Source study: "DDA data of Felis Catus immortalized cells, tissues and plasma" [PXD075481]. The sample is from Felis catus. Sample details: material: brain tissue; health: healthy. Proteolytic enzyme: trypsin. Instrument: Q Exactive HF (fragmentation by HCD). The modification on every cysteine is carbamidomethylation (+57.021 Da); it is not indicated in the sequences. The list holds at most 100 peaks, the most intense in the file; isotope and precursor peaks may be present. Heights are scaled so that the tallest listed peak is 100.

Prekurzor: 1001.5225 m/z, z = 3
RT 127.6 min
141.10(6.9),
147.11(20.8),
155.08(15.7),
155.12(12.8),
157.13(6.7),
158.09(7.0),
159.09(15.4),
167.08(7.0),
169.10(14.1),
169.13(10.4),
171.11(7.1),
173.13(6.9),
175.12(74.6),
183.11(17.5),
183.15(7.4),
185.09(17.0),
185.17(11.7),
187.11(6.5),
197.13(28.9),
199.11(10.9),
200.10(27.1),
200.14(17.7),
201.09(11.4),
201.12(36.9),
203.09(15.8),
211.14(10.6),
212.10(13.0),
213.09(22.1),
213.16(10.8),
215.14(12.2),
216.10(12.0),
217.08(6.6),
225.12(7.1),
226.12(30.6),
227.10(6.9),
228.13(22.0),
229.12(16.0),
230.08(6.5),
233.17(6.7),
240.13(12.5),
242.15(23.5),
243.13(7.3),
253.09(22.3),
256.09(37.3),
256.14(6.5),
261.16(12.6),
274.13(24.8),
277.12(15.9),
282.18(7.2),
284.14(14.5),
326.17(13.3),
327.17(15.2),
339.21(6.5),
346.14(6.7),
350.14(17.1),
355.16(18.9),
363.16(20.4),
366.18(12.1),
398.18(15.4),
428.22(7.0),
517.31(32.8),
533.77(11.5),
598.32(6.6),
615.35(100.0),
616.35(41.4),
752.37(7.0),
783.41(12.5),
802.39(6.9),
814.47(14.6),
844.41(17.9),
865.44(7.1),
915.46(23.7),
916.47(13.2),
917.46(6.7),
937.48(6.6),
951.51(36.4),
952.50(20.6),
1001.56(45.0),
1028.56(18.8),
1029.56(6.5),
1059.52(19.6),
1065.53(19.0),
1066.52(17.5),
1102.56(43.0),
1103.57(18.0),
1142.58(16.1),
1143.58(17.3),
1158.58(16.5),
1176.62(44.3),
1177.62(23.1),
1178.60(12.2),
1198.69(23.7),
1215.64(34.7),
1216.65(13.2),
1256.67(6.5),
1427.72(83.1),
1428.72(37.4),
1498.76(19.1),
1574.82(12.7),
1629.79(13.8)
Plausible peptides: {"(pyro)-QHTPNLQSVAVLASPWNPQPAGYFQLR": "high"}
Backbone bonds with an ion: 8 of 26
Protein match: KIAA1549 like (KIAA1549L, A0ABI7YYQ7)
Residues: 1006-1032
Organism: Felis catus
Fragment matches:
175.12  y1
783.41  y6
951.51  y8
1176.62  y10
350.14  b3
802.39  b7
1059.52  b10
1158.58  b11
158.09  y1-NH3
159.09  W immonium
1177.62  y10 iso1